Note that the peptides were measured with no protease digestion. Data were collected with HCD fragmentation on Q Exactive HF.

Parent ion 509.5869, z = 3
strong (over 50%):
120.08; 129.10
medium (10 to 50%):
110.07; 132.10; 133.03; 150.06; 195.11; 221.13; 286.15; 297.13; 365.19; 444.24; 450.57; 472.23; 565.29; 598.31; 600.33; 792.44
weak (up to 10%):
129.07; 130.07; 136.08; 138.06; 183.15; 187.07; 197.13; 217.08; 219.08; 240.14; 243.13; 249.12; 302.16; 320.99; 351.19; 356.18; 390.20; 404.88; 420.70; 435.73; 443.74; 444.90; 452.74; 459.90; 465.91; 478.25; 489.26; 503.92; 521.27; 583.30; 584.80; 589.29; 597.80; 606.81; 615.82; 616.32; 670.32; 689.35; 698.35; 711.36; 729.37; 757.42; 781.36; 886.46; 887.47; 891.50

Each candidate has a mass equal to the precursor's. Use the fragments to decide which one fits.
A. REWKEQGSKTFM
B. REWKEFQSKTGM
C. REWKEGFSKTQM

A.

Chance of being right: 99%
Assigned peaks: 120.08 (imm F); 150.06 (y1); 286.15 (b2); 297.13 (y2); 356.18 (b5-H2O(2+)); 365.19 (b5(2+)); 420.70 (b6-NH3(2+)); 444.24 (a3); 472.23 (b3); 503.92 (parent-NH3(3+)); 565.29 (b9(2+)); 583.30 (b4-NH3); 600.33 (b4); 606.81 (b10-H2O(2+)); 615.82 (b10(2+)); 616.32 (b10(2+) isotope); 670.32 (y6); 689.35 (b11(2+)); 711.36 (b5-H2O); 729.37 (b5); 781.36 (y7-NH3)